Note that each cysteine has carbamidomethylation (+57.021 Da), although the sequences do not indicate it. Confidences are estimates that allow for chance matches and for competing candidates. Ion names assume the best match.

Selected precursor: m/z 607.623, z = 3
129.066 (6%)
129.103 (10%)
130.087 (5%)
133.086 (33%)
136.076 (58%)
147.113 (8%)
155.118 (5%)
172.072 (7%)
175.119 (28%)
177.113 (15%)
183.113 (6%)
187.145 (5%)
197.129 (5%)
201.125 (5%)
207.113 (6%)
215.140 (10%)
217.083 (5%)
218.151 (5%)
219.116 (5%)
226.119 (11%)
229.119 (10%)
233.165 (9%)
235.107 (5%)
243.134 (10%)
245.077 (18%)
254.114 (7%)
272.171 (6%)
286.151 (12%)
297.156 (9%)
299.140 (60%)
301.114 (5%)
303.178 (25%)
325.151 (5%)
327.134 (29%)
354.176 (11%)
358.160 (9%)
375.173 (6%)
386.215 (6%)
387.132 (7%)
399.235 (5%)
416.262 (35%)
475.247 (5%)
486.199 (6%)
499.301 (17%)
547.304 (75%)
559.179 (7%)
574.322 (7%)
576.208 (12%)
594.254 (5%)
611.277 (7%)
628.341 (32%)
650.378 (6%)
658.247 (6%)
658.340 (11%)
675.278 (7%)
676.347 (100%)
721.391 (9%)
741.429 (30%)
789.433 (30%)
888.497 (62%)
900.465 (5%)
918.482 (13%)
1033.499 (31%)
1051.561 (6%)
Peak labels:
| m/z | ion |
|---|---|
| 175.12 | y1 |
| 303.18 | y2 |
| 416.26 | y3 |
| 547.30 | y4 |
| 676.35 | y5 |
| 789.43 | y6 |
| 918.48 | y7 |
| 1033.50 | y8 |
| 172.07 | b2 |
| 301.11 | b3 |
| 576.21 | b5 |
| 675.28 | b6 |
| 286.15 | y2-NH3 |
| 399.24 | y3-NH3 |
| 658.34 | y5-H2O |
| 386.22 | y6-H2O 2+ |
| 900.47 | y7-H2O |
| 559.18 | b5-NH3 |
| 611.28 | b6-CH4SO |
| 658.25 | b6-NH3 |
| 201.13 | internal LD-CO |
| 215.14 | internal EL-CO |
| 217.08 | internal DE-CO |
| 229.12 | internal LD |
| 243.13 | internal EL |
| 245.08 | internal DE |
| 358.16 | internal LDE |
| 375.17 | internal QM[+15.9949]V |
Possible sequences:
#1 GNEQM[+15.9949]VLDELEMLQR - 0.99
Modifications: oxidation on M5; Formula: C74H125N21O28S2; Calculated mass: 1819.8444 Da; Bonds covered: 12 of 14; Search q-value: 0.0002

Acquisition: The sample comes from Sordaria macrospora. Experimental condition: material: mycelium; medium: Sordaria Westergaard's medium with 50 nM biotin and 40 mg/L arginine; time: 4 days growth; treatment: biotin boost 10 µM, 30 min; extract: biotin affinity purification (Strep-Tactin). Digested with trypsin. MS instrument: Q Exactive HF. Charge deconvolution was applied to those fragments whose charge was readable.